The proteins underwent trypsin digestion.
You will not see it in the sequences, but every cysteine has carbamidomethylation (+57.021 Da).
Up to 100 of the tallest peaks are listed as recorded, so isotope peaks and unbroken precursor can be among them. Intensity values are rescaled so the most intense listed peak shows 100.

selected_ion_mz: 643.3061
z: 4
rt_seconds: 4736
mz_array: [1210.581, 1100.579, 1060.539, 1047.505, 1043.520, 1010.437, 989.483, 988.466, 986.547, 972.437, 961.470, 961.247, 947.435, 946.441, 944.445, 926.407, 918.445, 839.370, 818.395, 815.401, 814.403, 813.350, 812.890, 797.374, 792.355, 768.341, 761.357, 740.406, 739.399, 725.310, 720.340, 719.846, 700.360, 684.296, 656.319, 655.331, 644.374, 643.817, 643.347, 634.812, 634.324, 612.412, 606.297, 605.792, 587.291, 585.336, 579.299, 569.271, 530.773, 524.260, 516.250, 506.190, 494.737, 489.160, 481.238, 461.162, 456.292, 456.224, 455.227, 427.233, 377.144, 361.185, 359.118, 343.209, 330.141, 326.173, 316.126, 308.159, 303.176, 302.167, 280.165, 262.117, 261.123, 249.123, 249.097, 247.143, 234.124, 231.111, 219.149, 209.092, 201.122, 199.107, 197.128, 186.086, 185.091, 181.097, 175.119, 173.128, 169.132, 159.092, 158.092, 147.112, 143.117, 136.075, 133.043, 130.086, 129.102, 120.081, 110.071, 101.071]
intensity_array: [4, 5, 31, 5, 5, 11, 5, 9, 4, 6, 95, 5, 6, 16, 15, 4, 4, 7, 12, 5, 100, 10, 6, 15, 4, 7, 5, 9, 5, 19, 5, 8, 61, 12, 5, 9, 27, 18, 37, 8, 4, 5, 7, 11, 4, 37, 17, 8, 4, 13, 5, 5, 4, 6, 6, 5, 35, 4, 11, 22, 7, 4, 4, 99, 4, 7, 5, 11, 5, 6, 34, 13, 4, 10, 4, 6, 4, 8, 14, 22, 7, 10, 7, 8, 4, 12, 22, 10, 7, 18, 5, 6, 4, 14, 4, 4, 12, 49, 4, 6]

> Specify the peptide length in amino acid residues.
22 amino acid residues.

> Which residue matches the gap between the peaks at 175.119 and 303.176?
The step is 128.057; glutamine (Q) has residue mass 128.059 and matches it.

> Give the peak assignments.
175.119 → y1 +R
303.176 → y2 +Q
1047.505 → y9
524.260 → y9²⁺
1210.581 → y10 +Y
605.792 → y10²⁺
655.331 → y11²⁺ +V
719.846 → y12²⁺ +E
812.890 → y13²⁺ +W
516.250 → b4
587.291 → b5 +A
761.357 → b7 +SS
818.395 → b8 +G
946.441 → b9 +Q
158.092 → y1-NH3
569.271 → b5-H2O
656.319 → b6-H2O
918.445 → a9
101.071 → immonium Q
120.081 → immonium F
136.075 → immonium Y
159.092 → immonium W
606.297 → y10²⁺ M+1

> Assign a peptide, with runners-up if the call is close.
RPDFASSGQWEVYTQSNGKEQR (very strong, 99%)

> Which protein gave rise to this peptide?
Dimethylaniline monooxygenase [N-oxide-forming] 2 (Fmo2, Q8K2I3), residues 116 to 137.

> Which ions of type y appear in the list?
y1, y2, y9, y10, y11, y12 and y13.